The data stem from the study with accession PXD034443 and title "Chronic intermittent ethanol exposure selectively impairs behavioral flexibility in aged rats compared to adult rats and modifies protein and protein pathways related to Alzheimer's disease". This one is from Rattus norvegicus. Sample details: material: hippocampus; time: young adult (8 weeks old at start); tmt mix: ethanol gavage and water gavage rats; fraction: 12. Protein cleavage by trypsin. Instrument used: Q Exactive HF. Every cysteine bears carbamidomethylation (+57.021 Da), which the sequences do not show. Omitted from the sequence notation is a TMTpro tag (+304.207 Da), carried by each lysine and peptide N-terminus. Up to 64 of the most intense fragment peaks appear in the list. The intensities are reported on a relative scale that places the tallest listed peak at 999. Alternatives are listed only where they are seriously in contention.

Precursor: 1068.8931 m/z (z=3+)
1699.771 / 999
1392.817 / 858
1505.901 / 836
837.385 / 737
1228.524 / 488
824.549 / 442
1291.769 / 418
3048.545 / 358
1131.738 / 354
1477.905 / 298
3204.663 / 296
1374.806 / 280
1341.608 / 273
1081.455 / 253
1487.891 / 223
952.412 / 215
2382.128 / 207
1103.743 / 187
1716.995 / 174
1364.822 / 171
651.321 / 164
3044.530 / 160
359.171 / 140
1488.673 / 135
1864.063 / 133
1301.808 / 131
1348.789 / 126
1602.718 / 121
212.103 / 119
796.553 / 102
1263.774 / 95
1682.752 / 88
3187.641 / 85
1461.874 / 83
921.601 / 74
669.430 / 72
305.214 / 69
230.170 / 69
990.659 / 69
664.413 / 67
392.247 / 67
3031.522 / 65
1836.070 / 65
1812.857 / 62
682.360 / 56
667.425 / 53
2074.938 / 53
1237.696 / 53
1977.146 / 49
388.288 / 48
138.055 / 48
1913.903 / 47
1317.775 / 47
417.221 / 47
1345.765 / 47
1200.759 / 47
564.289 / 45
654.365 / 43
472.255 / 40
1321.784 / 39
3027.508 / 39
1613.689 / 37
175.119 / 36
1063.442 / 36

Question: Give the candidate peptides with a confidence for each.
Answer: SKPPICTLPNFLFEDGESFGQGR
Probability: 99%

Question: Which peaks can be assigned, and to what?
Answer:
* 1699.771 = y15
* 1392.817 = b7
* 1505.901 = b8
* 837.385 = y8
* 1228.524 = y11
* 824.549 = b2
* 1291.769 = b6
* 1131.738 = b5
* 1477.905 = a8
* 3204.663 = prec
* 1374.806 = b7-H2O
* 1341.608 = y12
* 1081.455 = y10
* 1487.891 = b8-H2O
* 952.412 = y9
* 1103.743 = a5
* 1716.995 = b10
* 1364.822 = a7
* 651.321 = y6
* 359.171 = internal PNF
* 1488.673 = y13
* 1864.063 = b11
* 1602.718 = y14
* 212.103 = internal PN
* 796.553 = a2
* 1263.774 = a6
* 1682.752 = y15-NH3
* 921.601 = b3
* 305.214 = tag ion
* 392.247 = b1
* 1836.070 = a11
* 1812.857 = y16
* 682.360 = internal PPICTL
* 1977.146 = b12
* 1913.903 = y17
* 417.221 = y4
* 564.289 = y5
* 472.255 = internal LPNF
* 175.119 = y1
* 1063.442 = y10-H2O

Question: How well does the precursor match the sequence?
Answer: From the calculated m/z, 1068.8930, an error of +0.1 ppm follows.

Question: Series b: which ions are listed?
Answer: b1, b2, b3, b5, b6, b7, b8, b10, b11 and b12.